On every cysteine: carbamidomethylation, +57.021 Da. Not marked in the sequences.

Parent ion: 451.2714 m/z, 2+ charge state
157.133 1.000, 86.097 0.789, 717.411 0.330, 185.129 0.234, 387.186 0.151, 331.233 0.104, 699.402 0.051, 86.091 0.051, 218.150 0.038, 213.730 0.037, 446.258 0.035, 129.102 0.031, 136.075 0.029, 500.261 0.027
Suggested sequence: ALGTLDIAK
Probability correct: 0.99
Other contenders: nothing close
Mods: none; Molecular formula: C40H72N10O13; Calculated mass: 900.5280 Da; Explained intensity: 95%; Bond coverage: 4 of 8; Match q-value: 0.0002; Source protein: ABC transporter ATP-binding protein (NMQ05_06235, A0ACD4B9D9); Protein positions: 107-115; Precursor neutral mass: 900.528 Da
Peak annotations: [(86.097, "imm L/I"), (129.102, "y1-H2O"), (157.133, "a2"), (185.129, "b2"), (218.150, "y2"), (331.233, "y3"), (387.186, "internal GTLD"), (446.258, "y4"), (699.402, "y7-H2O"), (717.411, "y7")]

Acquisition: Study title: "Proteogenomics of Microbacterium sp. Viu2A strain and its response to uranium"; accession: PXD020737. Sample: Microbacterium sp. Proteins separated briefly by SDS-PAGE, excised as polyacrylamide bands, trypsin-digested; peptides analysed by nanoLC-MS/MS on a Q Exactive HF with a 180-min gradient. Sample details: strain: Viu2A. The protease here was trypsin. What were the spectra measured on? Q Exactive HF.